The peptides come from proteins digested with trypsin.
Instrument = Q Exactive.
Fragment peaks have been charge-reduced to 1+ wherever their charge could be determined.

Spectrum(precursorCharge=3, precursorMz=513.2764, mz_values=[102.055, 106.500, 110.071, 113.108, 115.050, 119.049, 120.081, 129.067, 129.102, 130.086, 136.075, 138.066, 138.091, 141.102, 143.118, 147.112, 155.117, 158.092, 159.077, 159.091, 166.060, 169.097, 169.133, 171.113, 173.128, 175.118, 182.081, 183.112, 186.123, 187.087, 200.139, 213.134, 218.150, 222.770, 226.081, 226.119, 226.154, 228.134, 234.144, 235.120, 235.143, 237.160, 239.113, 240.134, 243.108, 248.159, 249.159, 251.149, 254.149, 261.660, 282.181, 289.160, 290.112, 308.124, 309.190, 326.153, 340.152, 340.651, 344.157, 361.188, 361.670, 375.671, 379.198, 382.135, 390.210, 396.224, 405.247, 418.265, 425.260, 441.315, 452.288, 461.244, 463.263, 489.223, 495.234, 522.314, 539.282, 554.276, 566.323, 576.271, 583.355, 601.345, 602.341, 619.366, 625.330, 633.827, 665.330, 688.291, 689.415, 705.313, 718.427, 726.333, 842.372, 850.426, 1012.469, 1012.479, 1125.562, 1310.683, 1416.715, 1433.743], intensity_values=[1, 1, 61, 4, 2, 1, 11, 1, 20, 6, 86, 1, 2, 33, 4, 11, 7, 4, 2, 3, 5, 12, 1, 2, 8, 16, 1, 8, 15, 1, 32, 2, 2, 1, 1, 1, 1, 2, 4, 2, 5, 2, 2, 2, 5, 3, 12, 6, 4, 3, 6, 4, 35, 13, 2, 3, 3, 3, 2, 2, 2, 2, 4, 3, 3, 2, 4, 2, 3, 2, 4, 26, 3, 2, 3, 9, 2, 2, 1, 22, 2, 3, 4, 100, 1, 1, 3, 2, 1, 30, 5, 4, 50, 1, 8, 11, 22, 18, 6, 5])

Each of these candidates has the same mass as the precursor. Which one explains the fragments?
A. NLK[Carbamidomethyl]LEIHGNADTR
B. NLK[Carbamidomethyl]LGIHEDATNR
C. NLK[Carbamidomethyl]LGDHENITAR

B, sequence NLK[Carbamidomethyl]LGIHEDATNR. Matching the b and y ions to the spectrum gives 6 for A, 14 for B and 6 for C.

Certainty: probable
Peak identities:
110.071: immonium H
842.372: y7
200.139: a2
705.313: y6
461.244: y4
1125.562: y10
576.271: y5
1310.683: y11
175.118: y1
1012.479: y9
289.160: y2
158.092: y1-NH3
382.135: HED internal
390.210: y3
539.282: b9 2+
344.157: y6-H2O 2+
228.134: b2
554.276: y10-H2O 2+
688.291: y6-NH3
396.224: b3-NH3
583.355: b5
102.055: immonium E
566.323: b5-NH3
625.330: b11 2+